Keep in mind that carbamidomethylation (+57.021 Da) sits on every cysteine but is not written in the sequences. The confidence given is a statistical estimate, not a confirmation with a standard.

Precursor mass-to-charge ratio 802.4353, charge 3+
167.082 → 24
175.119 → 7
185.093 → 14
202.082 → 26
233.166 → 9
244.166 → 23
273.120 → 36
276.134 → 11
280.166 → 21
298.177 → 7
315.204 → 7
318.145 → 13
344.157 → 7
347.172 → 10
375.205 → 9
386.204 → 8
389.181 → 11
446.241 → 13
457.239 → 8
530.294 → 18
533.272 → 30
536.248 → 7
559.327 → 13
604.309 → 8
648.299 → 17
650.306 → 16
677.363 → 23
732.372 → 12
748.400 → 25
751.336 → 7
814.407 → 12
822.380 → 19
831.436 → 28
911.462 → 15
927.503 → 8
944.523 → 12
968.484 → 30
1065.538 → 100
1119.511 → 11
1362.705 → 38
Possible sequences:
1. SNAIAFQVIVPSLPGYAFSQAPK (99%)
Molecular formula: C113H173N27O31
Cleavages seen: 17 of 22
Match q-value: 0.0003
Residues the ladder does not order: S1-N2, P11-L13, S19-Q20, P22-K23
Annotated peaks: y_10 at 1065.538 | y_13 at 1362.705 | b_3 at 273.120 | y_10^2+ at 533.272 | y_9 at 968.484 | b_8 at 831.436 | b_2 at 202.082 | y_7 at 748.400 | internal PS-H2O at 167.082 | y_2 at 244.166 | y_6 at 677.363 | y_5 at 530.294 | y_8 at 911.462 | internal PS at 185.093 | internal PGY at 318.145 | internal AFQV at 446.241 | b_8-NH3 at 814.407 | b_7 at 732.372 | b_9 at 944.523 | internal FQ at 276.134 | internal PGYA at 389.181 | internal AFQ at 347.172 | internal FQV at 375.205 | b_4 at 386.204 | b_5 at 457.239 | b_9-NH3 at 927.503 | b_6 at 604.309 | internal PGYAF at 536.248 | y_3-NH3 at 298.177 | y_3 at 315.204

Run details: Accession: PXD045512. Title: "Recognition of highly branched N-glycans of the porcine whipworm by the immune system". Sample species: Trichuris suis. Protein cleavage by trypsin. Note that the instrument was Q Exactive.